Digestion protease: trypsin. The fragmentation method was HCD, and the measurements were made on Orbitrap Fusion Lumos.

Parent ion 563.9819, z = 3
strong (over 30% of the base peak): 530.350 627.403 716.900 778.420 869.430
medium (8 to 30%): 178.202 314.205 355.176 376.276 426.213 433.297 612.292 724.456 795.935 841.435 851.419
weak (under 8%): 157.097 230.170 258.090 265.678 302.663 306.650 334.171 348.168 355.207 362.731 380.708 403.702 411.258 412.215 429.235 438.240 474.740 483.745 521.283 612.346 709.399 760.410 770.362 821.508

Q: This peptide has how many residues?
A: The peptide is 14 residues long.

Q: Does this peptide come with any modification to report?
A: Yes: carbamidomethylation on C8 and a TMT 6/10/11-plex tag on K14.

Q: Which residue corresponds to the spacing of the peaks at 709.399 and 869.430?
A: Spacing 160.031 -> cysteine (C) with carbamidomethylation, residue mass 160.031.

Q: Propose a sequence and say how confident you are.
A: VGTPTRPC[+57.0215]PPPPGK[+229.1629] (confidence 99%)

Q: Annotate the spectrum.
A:
mz,ion
157.10,b(2)
230.17,whole tag
258.09,int PC[+57.0215]
265.68,y(3) 2+
314.21,y(4) 2+
355.21,b(7) 2+
362.73,y(5) 2+
376.28,y(1)
411.26,y(6) 2+
426.21,b(8)-H2O 2+
433.30,y(2)
474.74,b(9)-H2O 2+
483.75,b(9) 2+
530.35,y(3)
612.29,int PTRPC[+57.0215]
612.35,b(6)
627.40,y(4)
709.40,b(7)
716.90,y(11) 2+
724.46,y(5)
795.94,y(13) 2+
821.51,y(6)
841.44,a(8)
851.42,b(8)-H2O
869.43,b(8)

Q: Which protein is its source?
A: Epidermal growth factor receptor substrate 15 (Eps15, P42567), residues 777 to 790.

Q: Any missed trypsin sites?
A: There are none.